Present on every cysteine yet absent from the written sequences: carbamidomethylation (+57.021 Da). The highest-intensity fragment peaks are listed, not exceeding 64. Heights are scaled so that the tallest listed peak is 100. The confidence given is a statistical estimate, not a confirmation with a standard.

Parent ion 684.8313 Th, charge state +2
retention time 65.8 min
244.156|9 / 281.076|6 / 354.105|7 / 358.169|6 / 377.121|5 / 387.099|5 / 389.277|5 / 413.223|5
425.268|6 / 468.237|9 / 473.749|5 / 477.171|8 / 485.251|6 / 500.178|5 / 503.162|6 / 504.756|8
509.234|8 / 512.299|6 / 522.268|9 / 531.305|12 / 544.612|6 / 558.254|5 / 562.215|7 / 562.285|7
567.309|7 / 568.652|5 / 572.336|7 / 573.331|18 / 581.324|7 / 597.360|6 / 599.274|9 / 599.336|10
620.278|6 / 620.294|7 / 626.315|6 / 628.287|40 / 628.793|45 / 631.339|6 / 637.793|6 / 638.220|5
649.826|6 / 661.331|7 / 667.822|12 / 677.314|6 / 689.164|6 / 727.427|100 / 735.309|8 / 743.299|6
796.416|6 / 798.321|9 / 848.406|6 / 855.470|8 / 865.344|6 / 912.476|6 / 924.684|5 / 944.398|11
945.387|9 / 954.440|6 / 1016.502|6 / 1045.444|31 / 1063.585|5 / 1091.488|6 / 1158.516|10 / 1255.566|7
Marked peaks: 522.268 y4; 1045.444 y8; 1158.516 y9 +L; 1255.566 y10 +P; 628.287 y10++; 425.268 b4; 572.336 b5 +F; 628.793 y10++ isotope
Ranking:
  LPLTFCDMFPK, very high
Matched intensity: 24%
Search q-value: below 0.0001
Measured neutral mass: 1367.648 Da
Stretches of unproven order: C6-D7, M8-K11

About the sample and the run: The enzyme used for digestion was trypsin. The experiment used timsTOF Pro as its mass spectrometer.